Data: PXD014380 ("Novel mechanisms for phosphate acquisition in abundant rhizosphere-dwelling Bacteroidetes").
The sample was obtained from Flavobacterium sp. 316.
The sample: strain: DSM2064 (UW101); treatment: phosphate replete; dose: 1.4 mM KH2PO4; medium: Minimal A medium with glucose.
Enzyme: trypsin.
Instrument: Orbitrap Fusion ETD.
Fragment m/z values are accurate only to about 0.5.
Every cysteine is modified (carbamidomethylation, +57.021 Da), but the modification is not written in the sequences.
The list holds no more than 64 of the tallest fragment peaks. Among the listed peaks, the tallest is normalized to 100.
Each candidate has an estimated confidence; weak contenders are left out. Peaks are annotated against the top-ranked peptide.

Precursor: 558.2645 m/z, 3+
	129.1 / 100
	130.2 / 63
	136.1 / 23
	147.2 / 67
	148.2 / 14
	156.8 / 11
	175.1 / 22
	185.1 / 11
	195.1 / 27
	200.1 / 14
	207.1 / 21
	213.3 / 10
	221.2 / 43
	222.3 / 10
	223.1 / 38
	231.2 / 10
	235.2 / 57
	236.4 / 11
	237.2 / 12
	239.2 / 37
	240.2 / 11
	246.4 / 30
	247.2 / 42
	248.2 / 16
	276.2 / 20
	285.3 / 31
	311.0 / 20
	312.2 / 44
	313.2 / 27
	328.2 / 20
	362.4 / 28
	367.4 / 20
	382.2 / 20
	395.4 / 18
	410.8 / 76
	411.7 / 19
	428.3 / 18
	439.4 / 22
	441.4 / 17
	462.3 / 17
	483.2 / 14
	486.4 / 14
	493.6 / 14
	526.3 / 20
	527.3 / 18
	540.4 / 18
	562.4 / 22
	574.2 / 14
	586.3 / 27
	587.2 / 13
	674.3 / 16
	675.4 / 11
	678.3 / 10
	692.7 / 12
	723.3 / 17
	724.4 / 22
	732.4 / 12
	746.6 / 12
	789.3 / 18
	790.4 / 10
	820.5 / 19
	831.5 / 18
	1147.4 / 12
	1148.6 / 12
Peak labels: 129.1 = y1-H2O, 410.8 = y6++, 147.2 = y1, 312.2 = b5++, 247.2 = b6+++, 285.3 = b7+++, 362.4 = y5++, 586.3 = y4, 136.1 = Imm-Y, 439.4 = y3, 207.1 = b3++, 526.3 = b4, 276.2 = y2 or b2, 820.5 = y6, 723.3 = y5, 574.2 = y9++, 587.2 = y4 M+1, 1147.4 = y9
Likeliest peptide: KM[Oxidation]HIPDDPHFYEK (99%)
Modified residues: oxidation on M2 | Chemical formula: C76H109N19O22S | Error: +0.1 ppm | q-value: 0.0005 | Neutral mass: 1671.772 Da | Order not fixed by the main ion series: K1-H3, Y11-E12